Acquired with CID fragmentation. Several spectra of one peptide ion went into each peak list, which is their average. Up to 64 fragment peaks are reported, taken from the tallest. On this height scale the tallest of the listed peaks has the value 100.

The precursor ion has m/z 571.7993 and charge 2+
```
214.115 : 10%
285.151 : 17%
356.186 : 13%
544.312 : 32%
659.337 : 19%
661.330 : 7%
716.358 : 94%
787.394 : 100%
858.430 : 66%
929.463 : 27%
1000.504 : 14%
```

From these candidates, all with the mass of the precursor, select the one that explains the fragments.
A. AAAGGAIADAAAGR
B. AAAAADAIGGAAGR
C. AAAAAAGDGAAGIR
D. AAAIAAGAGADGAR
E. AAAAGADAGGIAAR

C, that is, AAAAAAGDGAAGIR.

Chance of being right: 99%
Ions assigned:
mz,ion
544.31,y6
659.34,y7
716.36,y8
787.39,y9
858.43,y10
929.46,y11
1000.50,y12
214.12,b3
285.15,b4
356.19,b5